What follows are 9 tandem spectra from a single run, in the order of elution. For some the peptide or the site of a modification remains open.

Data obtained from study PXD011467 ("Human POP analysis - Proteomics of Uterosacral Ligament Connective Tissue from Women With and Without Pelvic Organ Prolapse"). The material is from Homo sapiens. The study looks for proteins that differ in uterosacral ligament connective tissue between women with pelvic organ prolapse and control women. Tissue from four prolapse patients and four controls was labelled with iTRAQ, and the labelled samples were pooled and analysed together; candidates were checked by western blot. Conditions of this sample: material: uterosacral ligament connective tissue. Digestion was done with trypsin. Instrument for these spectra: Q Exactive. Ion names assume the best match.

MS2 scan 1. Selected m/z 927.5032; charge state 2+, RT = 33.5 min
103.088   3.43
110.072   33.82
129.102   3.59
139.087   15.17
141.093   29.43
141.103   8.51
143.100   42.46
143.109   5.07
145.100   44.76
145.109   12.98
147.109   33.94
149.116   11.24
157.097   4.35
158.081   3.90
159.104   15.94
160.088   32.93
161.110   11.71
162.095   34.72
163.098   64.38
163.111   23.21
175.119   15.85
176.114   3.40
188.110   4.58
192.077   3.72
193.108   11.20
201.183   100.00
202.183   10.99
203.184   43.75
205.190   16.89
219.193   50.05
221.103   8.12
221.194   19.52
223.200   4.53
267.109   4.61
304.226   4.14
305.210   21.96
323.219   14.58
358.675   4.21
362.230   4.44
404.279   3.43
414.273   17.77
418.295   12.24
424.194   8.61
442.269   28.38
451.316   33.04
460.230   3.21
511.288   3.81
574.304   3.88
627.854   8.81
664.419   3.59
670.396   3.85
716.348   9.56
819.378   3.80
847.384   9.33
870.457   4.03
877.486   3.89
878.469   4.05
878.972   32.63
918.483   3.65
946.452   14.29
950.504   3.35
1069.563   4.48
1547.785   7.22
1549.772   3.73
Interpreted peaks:
m/z 451.32: y_1
m/z 664.42: y_3
m/z 442.27: b_1
m/z 716.35: b_3
m/z 847.38: b_4
m/z 946.45: b_5
m/z 414.27: a_1
m/z 574.30: a_2
m/z 110.07: imm H
m/z 305.21: cleaved tag
Matches:
  (itraq8)-HC(cam)NMVLENVK(itraq8) picked at isotope +2 | 0.75
  another sequence or form | 0.25
Observed mass: 1852.992 Da (M+2 peak)

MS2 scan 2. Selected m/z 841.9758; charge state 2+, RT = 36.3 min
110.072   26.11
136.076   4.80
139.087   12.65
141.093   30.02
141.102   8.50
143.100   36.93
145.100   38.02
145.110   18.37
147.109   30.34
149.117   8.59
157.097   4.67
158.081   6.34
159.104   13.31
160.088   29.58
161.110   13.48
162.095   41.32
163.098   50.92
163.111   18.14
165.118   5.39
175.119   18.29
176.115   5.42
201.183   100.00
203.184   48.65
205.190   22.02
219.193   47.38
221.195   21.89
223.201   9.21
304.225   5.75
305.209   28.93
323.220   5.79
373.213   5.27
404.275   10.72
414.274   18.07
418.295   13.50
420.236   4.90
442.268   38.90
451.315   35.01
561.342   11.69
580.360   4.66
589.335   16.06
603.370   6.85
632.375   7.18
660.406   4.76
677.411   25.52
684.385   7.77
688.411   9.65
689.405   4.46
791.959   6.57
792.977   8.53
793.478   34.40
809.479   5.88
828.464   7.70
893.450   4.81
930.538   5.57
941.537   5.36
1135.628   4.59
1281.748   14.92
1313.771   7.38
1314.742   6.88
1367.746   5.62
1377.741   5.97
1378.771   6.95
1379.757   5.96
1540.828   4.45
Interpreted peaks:
m/z 451.32: y_1
m/z 580.36: y_2
m/z 677.41: y_3
m/z 442.27: b_1
m/z 589.34: b_2
m/z 688.41: b_3
m/z 373.21: b_4 2+
m/z 828.46: b_5-CH4SO
m/z 414.27: a_1
m/z 561.34: a_2
m/z 660.41: a_3
m/z 809.48: precursor-CH4SO 2+
m/z 110.07: imm H
m/z 305.21: cleaved tag
Matches:
  (itraq8)-HFVGM(ox)LPEK(itraq8) picked at isotope +1 | 0.99
Mods: an iTRAQ 8-plex tag on the N-terminus, oxidation on M5 and an iTRAQ 8-plex tag on K9; Organism: Homo sapiens; Observed mass: 1681.937 Da (M+1 peak)

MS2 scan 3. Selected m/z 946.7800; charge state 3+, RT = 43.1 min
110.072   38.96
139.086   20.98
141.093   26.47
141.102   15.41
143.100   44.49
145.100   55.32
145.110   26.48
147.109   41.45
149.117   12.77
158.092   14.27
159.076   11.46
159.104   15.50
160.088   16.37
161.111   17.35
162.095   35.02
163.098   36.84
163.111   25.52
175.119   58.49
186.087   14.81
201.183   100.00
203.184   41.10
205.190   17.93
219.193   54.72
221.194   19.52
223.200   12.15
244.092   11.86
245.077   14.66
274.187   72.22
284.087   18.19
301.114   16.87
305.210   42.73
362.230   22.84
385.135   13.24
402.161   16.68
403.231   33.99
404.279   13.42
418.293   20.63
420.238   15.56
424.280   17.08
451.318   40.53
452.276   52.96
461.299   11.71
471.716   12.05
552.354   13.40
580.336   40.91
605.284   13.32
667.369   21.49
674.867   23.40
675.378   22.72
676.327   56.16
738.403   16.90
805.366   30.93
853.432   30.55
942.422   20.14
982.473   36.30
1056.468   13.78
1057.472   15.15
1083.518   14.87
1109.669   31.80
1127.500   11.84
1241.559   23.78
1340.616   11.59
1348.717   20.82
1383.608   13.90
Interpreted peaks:
m/z 175.12: y_1
m/z 274.19: y_2
m/z 403.23: y_3
m/z 605.28: y_5
m/z 676.33: y_6
m/z 805.37: y_7
m/z 942.42: y_8
m/z 471.72: y_8 2+
m/z 1056.47: y_9
m/z 1127.50: y_10
m/z 1241.56: y_11
m/z 1340.62: y_12
m/z 452.28: b_1
m/z 580.34: b_2
m/z 667.37: b_3
m/z 738.40: b_4
m/z 853.43: b_5
m/z 982.47: b_6
m/z 1083.52: b_7
m/z 1383.61: b_10
m/z 158.09: y_1-NH3
m/z 424.28: a_1
m/z 301.11: internal-GQD
m/z 402.16: internal-QSAD
m/z 110.07: imm H
m/z 305.21: cleaved tag
m/z 1057.47: y_9 M+1
Matches:
  (itraq8)-FQSADETGQDLVNANHEASDEVR picked at isotope +2 | 0.99
Mods: an iTRAQ 8-plex tag on the N-terminus; Organism: Homo sapiens; Observed mass: 2837.318 Da (M+2 peak)

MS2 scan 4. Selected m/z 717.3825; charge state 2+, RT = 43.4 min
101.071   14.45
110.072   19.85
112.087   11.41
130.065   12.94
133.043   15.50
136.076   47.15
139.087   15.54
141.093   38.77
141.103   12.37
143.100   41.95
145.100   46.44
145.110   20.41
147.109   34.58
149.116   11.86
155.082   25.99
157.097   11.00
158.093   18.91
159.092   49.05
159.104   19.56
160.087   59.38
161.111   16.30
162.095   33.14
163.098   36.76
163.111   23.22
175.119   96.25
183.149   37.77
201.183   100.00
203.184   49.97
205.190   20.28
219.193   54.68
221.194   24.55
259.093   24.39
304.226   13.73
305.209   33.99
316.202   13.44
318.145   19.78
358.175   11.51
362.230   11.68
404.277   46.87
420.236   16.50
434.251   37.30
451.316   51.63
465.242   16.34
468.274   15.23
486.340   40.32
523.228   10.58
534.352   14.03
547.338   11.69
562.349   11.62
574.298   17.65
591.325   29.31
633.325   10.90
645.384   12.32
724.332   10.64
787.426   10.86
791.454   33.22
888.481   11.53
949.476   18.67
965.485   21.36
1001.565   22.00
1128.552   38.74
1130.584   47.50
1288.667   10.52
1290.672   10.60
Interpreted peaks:
m/z 175.12: y_1
m/z 591.33: y_5
m/z 965.49: y_8
m/z 468.27: b_1
m/z 158.09: y_1-NH3
m/z 574.30: y_5-NH3
m/z 112.09: imm R-NH3
m/z 133.04: imm C(cam)
m/z 136.08: imm Y
Matches:
  (itraq8)-YTC(cam)LPGYVR picked at isotope +1 | 0.50
  another sequence or form | 0.50
Observed mass: 1432.750 Da (M+1 peak)

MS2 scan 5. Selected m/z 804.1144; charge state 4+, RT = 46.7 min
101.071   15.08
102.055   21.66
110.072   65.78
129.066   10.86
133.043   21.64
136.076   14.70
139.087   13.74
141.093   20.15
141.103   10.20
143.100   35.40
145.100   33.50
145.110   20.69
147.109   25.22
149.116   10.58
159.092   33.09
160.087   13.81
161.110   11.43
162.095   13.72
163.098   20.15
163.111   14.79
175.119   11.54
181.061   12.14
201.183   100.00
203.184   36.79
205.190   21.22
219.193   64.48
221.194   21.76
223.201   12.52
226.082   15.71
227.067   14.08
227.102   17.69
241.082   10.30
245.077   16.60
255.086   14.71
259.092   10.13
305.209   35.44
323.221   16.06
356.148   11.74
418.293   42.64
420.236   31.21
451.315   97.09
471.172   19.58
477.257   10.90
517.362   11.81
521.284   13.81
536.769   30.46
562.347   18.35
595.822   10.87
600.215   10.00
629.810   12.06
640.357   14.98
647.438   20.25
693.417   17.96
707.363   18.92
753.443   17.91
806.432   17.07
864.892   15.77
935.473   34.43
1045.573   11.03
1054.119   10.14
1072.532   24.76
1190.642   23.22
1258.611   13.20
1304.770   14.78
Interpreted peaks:
m/z 451.32: y_1
m/z 693.42: y_3
m/z 420.24: b_1
m/z 521.28: b_2
m/z 707.36: b_3
m/z 806.43: b_4
m/z 935.47: b_5
m/z 1072.53: b_6
m/z 536.77: b_6 2+
m/z 1258.61: b_7
m/z 629.81: b_7 2+
m/z 864.89: b_11 2+
m/z 562.35: y_2-NH3
m/z 471.17: internal-PEED
m/z 600.22: internal-PEEDE
m/z 101.07: imm Q
m/z 102.06: imm E
m/z 110.07: imm H
m/z 133.04: imm C(cam)
m/z 159.09: imm W
m/z 305.21: cleaved tag
Matches:
  (itraq8)-DTWVEHWPEEDEC(cam)QDEENQK(itraq8) picked at isotope +2 | 0.98
Mods: an iTRAQ 8-plex tag on the N-terminus, carbamidomethylation on C13 and an iTRAQ 8-plex tag on K20; Organism: Homo sapiens; Observed mass: 3212.428 Da (M+2 peak)

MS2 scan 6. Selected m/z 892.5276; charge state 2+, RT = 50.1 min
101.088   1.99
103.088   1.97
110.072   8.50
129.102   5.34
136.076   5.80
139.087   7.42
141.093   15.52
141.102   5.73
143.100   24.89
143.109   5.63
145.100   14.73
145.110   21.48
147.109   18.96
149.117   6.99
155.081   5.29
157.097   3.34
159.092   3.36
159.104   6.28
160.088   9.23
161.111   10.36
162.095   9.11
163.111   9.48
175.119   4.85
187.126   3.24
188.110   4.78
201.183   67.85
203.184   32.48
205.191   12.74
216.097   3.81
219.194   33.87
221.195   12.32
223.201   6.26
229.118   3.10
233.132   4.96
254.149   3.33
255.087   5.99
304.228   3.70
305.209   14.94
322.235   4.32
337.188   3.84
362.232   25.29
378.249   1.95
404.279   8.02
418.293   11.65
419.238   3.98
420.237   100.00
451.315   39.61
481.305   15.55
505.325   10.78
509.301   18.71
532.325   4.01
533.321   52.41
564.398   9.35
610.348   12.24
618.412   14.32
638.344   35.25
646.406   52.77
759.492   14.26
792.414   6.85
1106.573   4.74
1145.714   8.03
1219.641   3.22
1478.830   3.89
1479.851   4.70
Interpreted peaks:
m/z 451.32: y_1
m/z 564.40: y_2
m/z 1145.71: y_8
m/z 362.23: b_1
m/z 509.30: b_2
m/z 638.34: b_3
m/z 792.41: b_5
m/z 1106.57: b_8
m/z 481.31: a_2
m/z 610.35: a_3
m/z 254.15: internal-PGV
m/z 305.21: cleaved tag
Matches:
  (itraq8)-GFEPGVTNILK(itraq8) picked at isotope +1 | 0.99
Mods: an iTRAQ 8-plex tag on the N-terminus and an iTRAQ 8-plex tag on K11; Organism: Homo sapiens; Observed mass: 1783.041 Da (M+1 peak)

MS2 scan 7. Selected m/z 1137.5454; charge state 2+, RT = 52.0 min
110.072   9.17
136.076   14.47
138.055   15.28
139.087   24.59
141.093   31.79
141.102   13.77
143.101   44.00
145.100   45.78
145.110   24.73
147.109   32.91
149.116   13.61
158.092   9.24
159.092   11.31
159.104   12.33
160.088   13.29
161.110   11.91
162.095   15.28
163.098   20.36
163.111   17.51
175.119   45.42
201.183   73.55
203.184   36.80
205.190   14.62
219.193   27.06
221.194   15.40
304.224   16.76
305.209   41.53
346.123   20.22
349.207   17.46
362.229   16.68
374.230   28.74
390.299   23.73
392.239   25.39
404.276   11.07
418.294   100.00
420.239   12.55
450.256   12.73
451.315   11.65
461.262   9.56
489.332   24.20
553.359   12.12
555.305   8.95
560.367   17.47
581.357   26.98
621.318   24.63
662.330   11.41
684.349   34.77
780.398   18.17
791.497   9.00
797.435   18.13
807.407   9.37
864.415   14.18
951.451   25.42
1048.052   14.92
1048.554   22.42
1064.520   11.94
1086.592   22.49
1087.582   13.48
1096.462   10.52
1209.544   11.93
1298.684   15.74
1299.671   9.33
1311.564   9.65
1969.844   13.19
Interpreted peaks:
m/z 175.12: y_1
m/z 780.40: y_7
m/z 1311.56: y_12
m/z 418.29: b_1
m/z 489.33: b_2
m/z 560.37: b_3
m/z 158.09: y_1-NH3
m/z 390.30: a_1
m/z 136.08: imm Y
m/z 305.21: cleaved tag
Matches:
  (itraq8)-LAAC(cam)LEGNC(cam)AEGLGTNYR picked at isotope +1 | 0.75
  another sequence or form | 0.25
Observed mass: 2273.076 Da (M+1 peak)

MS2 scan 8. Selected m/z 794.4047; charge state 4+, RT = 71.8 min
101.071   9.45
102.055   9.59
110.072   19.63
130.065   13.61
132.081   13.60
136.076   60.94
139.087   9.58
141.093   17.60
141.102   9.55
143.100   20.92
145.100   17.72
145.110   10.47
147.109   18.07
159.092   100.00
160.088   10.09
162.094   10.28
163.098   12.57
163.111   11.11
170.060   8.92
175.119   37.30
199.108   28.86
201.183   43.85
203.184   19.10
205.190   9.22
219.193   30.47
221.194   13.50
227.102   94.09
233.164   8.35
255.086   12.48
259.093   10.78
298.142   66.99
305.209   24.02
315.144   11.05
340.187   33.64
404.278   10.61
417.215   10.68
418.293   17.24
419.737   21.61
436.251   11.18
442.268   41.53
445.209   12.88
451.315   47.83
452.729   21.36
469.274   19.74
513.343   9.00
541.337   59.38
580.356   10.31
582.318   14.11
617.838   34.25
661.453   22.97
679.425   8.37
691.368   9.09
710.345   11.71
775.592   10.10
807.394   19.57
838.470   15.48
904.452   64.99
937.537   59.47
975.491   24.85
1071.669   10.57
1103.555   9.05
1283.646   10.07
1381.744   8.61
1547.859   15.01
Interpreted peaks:
m/z 175.12: y_1
m/z 710.35: y_6
m/z 807.39: y_7
m/z 904.45: y_8
m/z 452.73: y_8 2+
m/z 975.49: y_9
m/z 1103.56: y_10
m/z 442.27: b_1
m/z 541.34: b_2
m/z 838.47: b_5
m/z 419.74: b_5 2+
m/z 937.54: b_6
m/z 469.27: b_6 2+
m/z 582.32: b_8 2+
m/z 617.84: b_9 2+
m/z 1381.74: b_10
m/z 691.37: b_10 2+
m/z 513.34: a_2
m/z 199.11: internal-PE-CO
m/z 227.10: internal-PE
m/z 315.14: internal-WQ
m/z 340.19: internal-PEL
m/z 445.21: internal-PEAF
m/z 101.07: imm Q
m/z 102.06: imm E
m/z 110.07: imm H
m/z 136.08: imm Y
m/z 159.09: imm W
Matches:
  (itraq8)-HVPEAVPEAFPELYWQAPPSYLGDR picked at isotope +2 | 0.98
Mods: an iTRAQ 8-plex tag on the N-terminus; Organism: Homo sapiens; Observed mass: 3173.590 Da (M+2 peak)

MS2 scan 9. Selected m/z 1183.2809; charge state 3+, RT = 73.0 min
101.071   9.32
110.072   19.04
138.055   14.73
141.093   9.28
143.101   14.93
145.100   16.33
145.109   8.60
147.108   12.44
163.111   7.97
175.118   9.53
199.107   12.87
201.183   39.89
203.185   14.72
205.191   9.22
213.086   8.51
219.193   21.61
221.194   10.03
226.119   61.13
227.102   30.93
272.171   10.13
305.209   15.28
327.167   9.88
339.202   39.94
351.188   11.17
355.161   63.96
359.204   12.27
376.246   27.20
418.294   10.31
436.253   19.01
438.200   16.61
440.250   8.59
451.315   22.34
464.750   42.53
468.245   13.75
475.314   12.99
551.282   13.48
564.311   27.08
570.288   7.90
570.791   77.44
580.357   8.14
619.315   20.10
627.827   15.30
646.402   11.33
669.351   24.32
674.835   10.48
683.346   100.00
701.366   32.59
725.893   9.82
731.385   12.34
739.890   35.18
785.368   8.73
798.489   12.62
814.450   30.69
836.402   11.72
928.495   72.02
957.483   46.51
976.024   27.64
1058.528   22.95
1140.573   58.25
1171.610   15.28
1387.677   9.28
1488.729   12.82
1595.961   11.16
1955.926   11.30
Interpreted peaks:
m/z 175.12: y_1
m/z 272.17: y_2
m/z 359.20: y_3
m/z 731.39: y_6
m/z 957.48: y_8
m/z 1058.53: y_9
m/z 1171.61: y_10
m/z 1387.68: y_12
m/z 1488.73: y_13
m/z 436.25: b_1
m/z 564.31: b_2
m/z 701.37: b_3
m/z 351.19: b_3 2+
m/z 814.45: b_4
m/z 928.50: b_5
m/z 464.75: b_5 2+
m/z 1140.57: b_7
m/z 570.79: b_7 2+
m/z 619.32: b_8 2+
m/z 683.35: b_9 2+
m/z 739.89: b_10 2+
m/z 674.84: b_9-NH3 2+
m/z 199.11: internal-TP
m/z 213.09: internal-PD
m/z 226.12: internal-PQ
m/z 227.10: internal-PE
m/z 339.20: internal-PQL
m/z 355.16: internal-PEQ
m/z 438.20: internal-PDPQ
m/z 468.25: internal-IPEQ
m/z 551.28: internal-PDPQL
m/z 101.07: imm Q
m/z 110.07: imm H
m/z 305.21: cleaved tag
Matches:
  (itraq8)-MQHLNPDPQLIPEQITTDITPEC(cam)LVSPR picked at isotope +1 | 0.98
Mods: an iTRAQ 8-plex tag on the N-terminus and carbamidomethylation on C23; Organism: Homo sapiens; Observed mass: 3546.821 Da (M+1 peak)